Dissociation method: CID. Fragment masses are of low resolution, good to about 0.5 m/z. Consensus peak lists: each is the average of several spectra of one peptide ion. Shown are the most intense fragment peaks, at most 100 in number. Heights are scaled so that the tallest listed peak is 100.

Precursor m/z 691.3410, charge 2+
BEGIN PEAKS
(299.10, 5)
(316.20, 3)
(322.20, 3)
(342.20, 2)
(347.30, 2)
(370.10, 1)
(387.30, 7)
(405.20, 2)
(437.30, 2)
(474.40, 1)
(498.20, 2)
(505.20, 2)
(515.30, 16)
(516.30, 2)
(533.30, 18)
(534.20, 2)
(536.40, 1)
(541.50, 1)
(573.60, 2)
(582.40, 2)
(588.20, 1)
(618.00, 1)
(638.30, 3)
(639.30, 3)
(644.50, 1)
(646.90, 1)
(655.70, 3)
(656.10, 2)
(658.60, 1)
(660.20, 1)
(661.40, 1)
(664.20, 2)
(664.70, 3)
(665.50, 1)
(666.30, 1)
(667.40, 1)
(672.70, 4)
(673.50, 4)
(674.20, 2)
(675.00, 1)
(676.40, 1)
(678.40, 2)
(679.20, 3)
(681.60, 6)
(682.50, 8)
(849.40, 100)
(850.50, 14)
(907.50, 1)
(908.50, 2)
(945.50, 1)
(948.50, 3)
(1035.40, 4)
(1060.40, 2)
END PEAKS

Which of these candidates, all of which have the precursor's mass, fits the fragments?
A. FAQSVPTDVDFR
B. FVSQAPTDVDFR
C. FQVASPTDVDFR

Answer: A
Matching the b and y ions to the spectrum gives 13 for A, 8 for B and 8 for C.

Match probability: 99%
Explained peaks: y2 = 322.20 | b3 = 347.30 | b5-H2O = 515.30 | b5 = 533.30 | b5 M+1 = 534.20 | y10++ = 582.40 | precursor-H2O++ = 682.50 | y7 = 849.40 | y7 M+1 = 850.50 | y8 = 948.50 | y9 = 1035.40